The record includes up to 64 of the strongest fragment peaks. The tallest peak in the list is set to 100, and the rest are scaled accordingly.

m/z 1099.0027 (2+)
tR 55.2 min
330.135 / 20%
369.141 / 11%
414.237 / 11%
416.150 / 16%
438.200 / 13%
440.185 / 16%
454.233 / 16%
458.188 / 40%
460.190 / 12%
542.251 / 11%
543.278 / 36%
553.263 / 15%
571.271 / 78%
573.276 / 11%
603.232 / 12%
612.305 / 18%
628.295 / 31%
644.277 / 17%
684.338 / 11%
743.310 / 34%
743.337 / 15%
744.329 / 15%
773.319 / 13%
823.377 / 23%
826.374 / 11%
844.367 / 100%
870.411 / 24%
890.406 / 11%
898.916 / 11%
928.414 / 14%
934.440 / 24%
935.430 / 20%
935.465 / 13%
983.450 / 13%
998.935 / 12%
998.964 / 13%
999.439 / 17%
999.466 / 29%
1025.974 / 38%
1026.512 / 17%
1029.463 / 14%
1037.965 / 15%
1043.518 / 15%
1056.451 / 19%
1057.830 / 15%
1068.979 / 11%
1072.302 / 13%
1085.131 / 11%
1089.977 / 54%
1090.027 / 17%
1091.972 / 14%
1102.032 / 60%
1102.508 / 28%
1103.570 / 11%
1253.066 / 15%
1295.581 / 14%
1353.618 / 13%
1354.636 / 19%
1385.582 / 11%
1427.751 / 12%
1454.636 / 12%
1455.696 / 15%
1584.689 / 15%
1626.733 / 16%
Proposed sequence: AEEAGIGDTPSLEDEAAGHVTQ
Confidence: 99%
Formula: C90H141N25O39 | Theoretical neutral mass: 2195.9818 Da | Share of listed intensity explained: 50% | Protein: Microtubule-associated protein tau (MAPT, P10636) | Position in protein: 103-124 | Measured neutral mass: 2195.991 Da | Specificity: one end was not made by the enzyme
Peaks accounted for:
b3	330.14
b5-H2O	440.19
b5	458.19
a6	543.28
b6-H2O	553.26
b6	571.27
y6	612.31
b7	628.30
b8	743.31
b9	844.37
y17^2	870.41
y18-NH3^2	890.41
y18^2	898.92
y19^2	934.44
y20^2	998.96
y20^2+i	999.47
b21^2	1025.97
y10	1056.45
prec-H2O^2	1089.98
y13	1353.62
b14	1385.58
y16	1626.73

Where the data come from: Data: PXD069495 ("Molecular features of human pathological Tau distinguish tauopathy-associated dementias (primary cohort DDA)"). Taxonomy: Homo sapiens. Experimental condition: material: cerebral cortex; clinical group: chronic traumatic encephalopathy; extract: sarkosyl-insoluble fraction. The enzyme used for digestion was trypsin. Acquisition was done on timsTOF Pro.